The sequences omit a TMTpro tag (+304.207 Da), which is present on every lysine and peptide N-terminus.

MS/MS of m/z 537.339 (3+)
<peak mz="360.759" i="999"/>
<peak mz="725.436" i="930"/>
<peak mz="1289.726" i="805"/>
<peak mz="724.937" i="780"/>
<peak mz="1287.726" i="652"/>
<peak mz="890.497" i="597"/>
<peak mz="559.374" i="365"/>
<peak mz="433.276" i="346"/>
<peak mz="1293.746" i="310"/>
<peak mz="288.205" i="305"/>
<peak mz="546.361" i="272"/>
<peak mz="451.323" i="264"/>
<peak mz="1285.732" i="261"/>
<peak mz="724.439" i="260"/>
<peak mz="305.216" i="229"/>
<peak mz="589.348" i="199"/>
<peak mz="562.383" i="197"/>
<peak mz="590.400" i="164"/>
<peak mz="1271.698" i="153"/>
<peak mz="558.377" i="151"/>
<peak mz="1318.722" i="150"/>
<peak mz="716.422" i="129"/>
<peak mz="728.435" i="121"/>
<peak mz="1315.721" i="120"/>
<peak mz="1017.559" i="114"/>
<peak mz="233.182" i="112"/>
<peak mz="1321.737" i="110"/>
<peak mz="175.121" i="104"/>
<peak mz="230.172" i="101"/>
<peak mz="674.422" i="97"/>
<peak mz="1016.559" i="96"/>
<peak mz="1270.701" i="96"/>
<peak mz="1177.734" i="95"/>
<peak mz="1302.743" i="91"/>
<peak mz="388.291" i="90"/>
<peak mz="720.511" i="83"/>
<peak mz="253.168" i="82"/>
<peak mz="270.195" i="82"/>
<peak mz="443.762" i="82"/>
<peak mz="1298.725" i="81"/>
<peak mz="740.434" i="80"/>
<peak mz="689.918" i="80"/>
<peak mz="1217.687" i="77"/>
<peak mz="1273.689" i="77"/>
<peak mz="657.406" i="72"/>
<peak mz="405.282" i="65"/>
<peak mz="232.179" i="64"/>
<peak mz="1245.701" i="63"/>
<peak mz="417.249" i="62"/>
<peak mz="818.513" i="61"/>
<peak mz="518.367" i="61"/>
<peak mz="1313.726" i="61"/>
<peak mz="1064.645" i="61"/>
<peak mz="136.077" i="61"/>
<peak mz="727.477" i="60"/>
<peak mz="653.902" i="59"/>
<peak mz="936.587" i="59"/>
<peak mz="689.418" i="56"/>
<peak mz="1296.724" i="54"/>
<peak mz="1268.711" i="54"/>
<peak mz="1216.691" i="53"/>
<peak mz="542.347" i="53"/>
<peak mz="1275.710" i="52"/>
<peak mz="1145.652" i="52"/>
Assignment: QLQTDLRK 0.99
Monoisotopic mass: 1608.9808 Da | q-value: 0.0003 | Protein: Signal-induced proliferation-associated 1-like protein 2 (Sipa1l2, Q80TE4) | Residues: 1667-1674 | Organism: Mus musculus | Precursor neutral mass: 1608.995 Da
Fragment assignments: {"cleaved tag": 305.216, "y3++": 360.759, "a1": 405.282, "b1": 433.276, "y1": 451.323, "a2": 518.367, "b2": 546.361, "y2-NH3": 590.400, "b3": 674.422, "y3": 720.511, "y4-NH3": 818.513, "b5": 890.497, "y5": 936.587, "y6": 1064.645, "y7": 1177.734}

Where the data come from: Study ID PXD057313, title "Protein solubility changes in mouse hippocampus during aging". Biological source: Mus musculus. Conditions of this sample: run type: fraction series; material: hippocampus; fraction: 1. Proteolytic enzyme: trypsin. Instrument: Orbitrap Exploris 480, HCD.